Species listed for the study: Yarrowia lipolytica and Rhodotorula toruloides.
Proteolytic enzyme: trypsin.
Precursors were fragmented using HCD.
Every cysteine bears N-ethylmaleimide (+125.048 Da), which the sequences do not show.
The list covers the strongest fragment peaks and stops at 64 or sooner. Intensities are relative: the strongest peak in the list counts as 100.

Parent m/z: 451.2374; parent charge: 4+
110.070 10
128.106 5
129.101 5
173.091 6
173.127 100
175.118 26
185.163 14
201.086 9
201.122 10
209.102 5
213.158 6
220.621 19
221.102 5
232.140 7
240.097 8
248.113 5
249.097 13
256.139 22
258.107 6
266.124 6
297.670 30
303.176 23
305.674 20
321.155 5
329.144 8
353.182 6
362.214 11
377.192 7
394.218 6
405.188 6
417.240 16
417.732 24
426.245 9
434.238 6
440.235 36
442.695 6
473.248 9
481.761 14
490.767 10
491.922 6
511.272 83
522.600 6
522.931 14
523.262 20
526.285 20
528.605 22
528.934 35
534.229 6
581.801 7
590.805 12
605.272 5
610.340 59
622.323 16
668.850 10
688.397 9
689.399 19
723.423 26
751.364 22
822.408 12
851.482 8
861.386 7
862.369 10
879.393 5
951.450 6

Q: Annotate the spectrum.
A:
175.12: y1
232.14: y2
303.18: y3
440.24: y4
220.62: y4²⁺
511.27: y5
256.14: y5²⁺
610.34: y6
305.67: y6²⁺
723.42: y7
362.21: y7²⁺
851.48: y8
426.25: y8²⁺
490.77: y9²⁺
526.29: y10²⁺
590.81: y11²⁺
668.85: y13²⁺
491.92: y14³⁺
201.12: b2
523.26: b5
622.32: b6
751.36: b7
822.41: b8
951.45: b9
417.73: y8-NH3²⁺
481.76: y9-H2O²⁺
581.80: y11-H2O²⁺
173.13: a2
173.09: internal EA-CO
185.16: internal LV-CO
201.09: internal EA
209.10: internal AH
213.16: internal LV
240.10: internal EQ-H2O
258.11: internal EQ
266.12: internal QH
329.14: internal AEQ
110.07: imm. H

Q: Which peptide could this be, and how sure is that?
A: {"SIQHGVEAEQLVAHAGR": 0.99}